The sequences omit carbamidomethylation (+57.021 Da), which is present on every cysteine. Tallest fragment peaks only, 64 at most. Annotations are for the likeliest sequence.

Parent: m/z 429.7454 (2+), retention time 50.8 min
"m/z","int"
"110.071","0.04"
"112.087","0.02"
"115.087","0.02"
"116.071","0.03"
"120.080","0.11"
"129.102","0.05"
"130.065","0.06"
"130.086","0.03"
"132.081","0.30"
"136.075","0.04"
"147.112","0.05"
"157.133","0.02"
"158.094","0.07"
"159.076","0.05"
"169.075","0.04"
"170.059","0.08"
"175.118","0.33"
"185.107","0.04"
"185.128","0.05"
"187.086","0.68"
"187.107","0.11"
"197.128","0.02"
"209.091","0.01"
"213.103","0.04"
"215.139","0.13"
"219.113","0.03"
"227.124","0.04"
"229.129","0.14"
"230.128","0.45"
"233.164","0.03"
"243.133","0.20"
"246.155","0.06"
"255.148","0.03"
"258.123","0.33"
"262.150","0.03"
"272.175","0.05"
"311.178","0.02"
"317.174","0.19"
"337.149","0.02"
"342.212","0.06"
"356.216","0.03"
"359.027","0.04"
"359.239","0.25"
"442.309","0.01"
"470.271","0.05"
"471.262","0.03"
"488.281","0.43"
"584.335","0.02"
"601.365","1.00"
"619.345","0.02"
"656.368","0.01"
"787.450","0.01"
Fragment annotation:
y1 +R 175.118
y2 +A 246.155
y3 +L 359.239
y4 +E 488.281
y5 +I 601.365
y6 +W 787.450
b2 +AW 258.123
y1-NH3 158.094
y2-NH3 229.129
y3-NH3 342.212
y4-H2O 470.271
y5-NH3 584.335
a2 230.128
internal LA-CO 157.133
internal LA 185.128
internal IE-CO 215.139
internal IE 243.133
internal IEL 356.216
imm(R-NH3) 112.087
Leading candidate: AWIELAR
Match probability: 50%
Other possibilities: AWIEIAR (prob. 50%)
These differ only by I and L, which have the same mass.
Neutral mass: 857.476 Da

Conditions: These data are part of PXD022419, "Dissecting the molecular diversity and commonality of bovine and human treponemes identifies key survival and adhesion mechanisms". Conditions of this sample: material: cell pellet. Enzymatic digestion was performed using trypsin. Instrument used: Q Exactive.